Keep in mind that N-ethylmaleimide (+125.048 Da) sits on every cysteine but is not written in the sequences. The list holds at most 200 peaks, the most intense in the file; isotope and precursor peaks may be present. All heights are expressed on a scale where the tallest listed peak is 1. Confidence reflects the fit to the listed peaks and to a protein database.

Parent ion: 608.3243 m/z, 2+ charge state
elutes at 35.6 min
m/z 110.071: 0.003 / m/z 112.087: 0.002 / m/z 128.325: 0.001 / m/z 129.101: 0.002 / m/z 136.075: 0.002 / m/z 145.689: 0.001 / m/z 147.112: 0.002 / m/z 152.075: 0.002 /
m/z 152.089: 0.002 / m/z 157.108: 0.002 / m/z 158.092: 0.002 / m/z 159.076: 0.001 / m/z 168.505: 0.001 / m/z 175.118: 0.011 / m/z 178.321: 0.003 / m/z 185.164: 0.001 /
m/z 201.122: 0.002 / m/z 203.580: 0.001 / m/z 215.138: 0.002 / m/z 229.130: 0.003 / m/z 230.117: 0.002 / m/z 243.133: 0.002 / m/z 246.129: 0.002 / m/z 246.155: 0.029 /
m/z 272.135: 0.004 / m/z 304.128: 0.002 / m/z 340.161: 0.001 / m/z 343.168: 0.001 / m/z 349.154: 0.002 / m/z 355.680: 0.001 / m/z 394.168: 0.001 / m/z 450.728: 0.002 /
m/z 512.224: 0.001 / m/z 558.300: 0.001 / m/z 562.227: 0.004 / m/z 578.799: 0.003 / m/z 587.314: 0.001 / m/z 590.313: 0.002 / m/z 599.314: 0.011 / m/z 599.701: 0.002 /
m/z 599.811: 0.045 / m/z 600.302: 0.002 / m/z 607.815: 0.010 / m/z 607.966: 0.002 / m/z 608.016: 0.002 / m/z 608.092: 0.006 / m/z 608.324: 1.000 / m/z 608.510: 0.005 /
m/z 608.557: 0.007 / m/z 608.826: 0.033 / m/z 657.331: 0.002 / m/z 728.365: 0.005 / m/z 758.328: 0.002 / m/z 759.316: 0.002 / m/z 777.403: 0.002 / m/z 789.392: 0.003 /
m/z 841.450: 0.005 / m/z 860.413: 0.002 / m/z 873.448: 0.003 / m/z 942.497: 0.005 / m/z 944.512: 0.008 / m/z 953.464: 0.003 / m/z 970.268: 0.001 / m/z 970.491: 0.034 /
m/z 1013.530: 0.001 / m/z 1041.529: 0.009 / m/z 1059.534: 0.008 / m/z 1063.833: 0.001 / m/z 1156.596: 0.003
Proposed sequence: RDAGGLSALEAR [99%]
Modified residues: none; Formula: C49H86N18O18; Calculated monoisotopic mass: 1214.6367 Da; Mass error: -2.2 ppm; Bond coverage: 8 of 11; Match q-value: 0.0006; Stretches of unproven order: G4-S7
Marked peaks:
* 608.324 = precursor++
* 599.811 = precursor-NH3++
* 970.491 = b(10)
* 608.826 = precursor++ isotope
* 246.155 = y(2)
* 599.314 = precursor-H2O++
* 175.118 = y(1)
* 1041.529 = b(11)
* 944.512 = y(10)
* 1059.534 = y(11)
* 728.365 = b(8)
* 942.497 = a(10)
* 841.450 = b(9)
* 272.135 = b(2)
* 953.464 = b(10)-NH3
* 229.130 = y(2)-NH3
* 157.108 = y(1)-H2O
* 158.092 = y(1)-NH3
* 243.133 = internal LE
* 201.122 = internal LS
* 112.087 = immonium R-NH3
* 657.331 = b(7)
* 215.138 = internal LE-CO
* 355.680 = b(8)-H2O++
* 343.168 = b(3)
* 159.076 = internal SA
* 1013.530 = a(11)

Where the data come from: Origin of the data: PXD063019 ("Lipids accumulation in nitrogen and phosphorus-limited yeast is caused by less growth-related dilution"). The study's record names Yarrowia lipolytica and Rhodotorula toruloides. Digestion: trypsin. Precursor fragmentation: HCD.